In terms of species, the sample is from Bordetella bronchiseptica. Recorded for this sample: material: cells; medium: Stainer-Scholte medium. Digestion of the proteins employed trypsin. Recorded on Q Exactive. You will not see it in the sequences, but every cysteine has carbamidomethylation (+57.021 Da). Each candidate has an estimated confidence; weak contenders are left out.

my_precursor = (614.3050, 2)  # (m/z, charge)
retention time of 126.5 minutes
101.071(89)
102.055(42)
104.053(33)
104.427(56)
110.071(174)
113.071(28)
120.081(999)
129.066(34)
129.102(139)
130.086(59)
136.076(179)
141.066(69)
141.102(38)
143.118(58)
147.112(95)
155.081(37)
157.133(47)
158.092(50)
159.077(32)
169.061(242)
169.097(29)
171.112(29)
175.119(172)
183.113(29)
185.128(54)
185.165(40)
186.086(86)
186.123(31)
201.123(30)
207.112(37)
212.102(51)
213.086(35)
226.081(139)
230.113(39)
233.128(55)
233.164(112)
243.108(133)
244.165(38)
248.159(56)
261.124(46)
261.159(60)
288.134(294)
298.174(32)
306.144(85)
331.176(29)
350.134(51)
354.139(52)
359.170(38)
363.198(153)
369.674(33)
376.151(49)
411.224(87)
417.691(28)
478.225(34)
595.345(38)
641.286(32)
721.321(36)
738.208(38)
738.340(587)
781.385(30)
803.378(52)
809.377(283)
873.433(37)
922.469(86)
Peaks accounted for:
175.119: y1
363.198: y3
478.225: y4
641.286: y5
738.340: y6
369.674: y6 2+
809.377: y7
922.469: y8
159.077: b2
306.144: b3
158.092: y1-NH3
721.321: y6-NH3
141.066: b2-H2O
288.134: b3-H2O
141.102: internal AP-CO
157.133: internal LA-CO
169.097: internal AP
185.128: internal LA
233.128: internal PY-CO
233.164: internal FL-CO
261.124: internal PY
261.159: internal FL
376.151: internal PYD
120.081: Imm-F
136.076: Imm-Y
Peptide candidates:
  GTFLAPYDTSR, 99%
Precursor error: +1.9 ppm
Matched intensity: 60%
Cleavages seen: 8 of 10
From protein: UbiC transcription regulator-associated domain protein (L490_1356, A0ABR4R8L9)
Residues: 85-95
Organism: Bordetella bronchiseptica
Residues whose order the peaks leave open: G1-T2, T9-S10